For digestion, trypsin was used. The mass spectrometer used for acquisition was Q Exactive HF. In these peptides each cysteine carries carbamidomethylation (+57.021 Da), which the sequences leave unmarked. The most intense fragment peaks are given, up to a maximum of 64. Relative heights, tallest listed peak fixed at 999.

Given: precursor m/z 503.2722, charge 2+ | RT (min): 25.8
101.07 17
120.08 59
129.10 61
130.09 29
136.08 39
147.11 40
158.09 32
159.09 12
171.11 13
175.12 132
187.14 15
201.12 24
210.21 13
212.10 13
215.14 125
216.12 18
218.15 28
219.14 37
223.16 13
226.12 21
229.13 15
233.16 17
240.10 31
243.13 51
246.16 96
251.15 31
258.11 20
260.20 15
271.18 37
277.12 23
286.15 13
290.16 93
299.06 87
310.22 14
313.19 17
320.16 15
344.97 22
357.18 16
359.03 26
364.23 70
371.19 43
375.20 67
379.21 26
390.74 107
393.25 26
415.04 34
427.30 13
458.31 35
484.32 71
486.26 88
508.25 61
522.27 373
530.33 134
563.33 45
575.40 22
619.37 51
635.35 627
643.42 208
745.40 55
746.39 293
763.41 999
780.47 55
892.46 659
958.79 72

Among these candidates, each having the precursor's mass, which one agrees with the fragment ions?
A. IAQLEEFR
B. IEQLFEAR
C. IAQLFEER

Answer: B

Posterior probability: 0.99
Fragment ions: 175.12: y1, 246.16: y2, 375.20: y3, 522.27: y4, 635.35: y5, 763.41: y6, 892.46: y7, 243.13: b2, 371.19: b3, 158.09: y1-NH3, 229.13: y2-NH3, 357.18: y3-H2O, 745.40: y6-H2O, 746.39: y6-NH3, 215.14: a2, 240.10: EQ-H2O internal, 258.11: EQ internal, 277.12: FE internal, 101.07: imm(Q), 120.08: imm(F)